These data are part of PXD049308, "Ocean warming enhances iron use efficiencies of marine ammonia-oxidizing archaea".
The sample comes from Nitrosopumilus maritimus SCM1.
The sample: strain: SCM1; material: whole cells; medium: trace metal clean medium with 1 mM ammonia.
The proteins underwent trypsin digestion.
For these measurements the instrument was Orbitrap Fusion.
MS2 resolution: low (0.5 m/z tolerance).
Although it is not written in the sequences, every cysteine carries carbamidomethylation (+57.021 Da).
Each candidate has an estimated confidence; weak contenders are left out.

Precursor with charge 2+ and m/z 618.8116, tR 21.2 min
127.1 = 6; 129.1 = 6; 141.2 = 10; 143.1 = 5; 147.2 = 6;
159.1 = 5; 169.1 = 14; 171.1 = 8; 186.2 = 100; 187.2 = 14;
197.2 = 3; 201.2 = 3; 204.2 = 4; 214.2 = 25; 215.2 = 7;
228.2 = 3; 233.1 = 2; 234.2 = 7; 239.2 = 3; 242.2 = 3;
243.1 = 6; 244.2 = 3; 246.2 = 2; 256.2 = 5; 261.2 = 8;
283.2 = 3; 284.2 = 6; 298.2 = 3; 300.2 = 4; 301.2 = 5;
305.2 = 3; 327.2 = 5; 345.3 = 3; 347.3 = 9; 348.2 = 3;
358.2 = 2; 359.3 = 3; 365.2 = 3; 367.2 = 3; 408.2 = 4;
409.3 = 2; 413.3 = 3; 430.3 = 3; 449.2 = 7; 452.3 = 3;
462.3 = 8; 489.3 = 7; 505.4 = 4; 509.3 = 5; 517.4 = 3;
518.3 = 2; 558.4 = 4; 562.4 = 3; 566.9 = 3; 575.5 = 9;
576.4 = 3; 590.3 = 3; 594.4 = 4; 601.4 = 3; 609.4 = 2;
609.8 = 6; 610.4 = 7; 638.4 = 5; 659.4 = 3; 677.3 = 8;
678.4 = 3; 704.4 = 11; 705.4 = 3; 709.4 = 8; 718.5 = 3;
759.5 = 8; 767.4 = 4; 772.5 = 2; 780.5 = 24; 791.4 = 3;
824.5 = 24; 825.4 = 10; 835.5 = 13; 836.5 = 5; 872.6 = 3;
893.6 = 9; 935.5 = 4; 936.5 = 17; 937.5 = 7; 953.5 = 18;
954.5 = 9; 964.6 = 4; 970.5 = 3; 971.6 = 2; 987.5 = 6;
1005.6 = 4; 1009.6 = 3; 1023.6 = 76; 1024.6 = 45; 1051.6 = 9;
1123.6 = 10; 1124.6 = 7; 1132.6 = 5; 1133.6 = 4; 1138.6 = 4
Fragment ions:
- y1 +K, 147.2
- y2 +G, 204.2
- y3 +G, 261.2
- y4 +F, 408.2
- y5 +T, 509.3
- y6 +E, 638.4
- y7 +E, 767.4
- y8 +G, 824.5
- y9 +E, 953.5
- y11 +GL, 1123.6
- b2 +LG, 171.1
- b3 +L, 284.2
- b4 +E, 413.3
- y1-H2O, 129.1
- y2-H2O, 186.2
- y9-H2O, 935.5
- b5-H2O, 452.3
- a2, 143.1
- a3, 256.2
- a10, 1005.6
- y8 M+1, 825.4
- y9 M+1, 954.5
- y11 M+1, 1124.6
Suggested sequence: LGLEGEETFGGK, probability 0.99
Mods: none; Precursor mass error: +4.3 ppm; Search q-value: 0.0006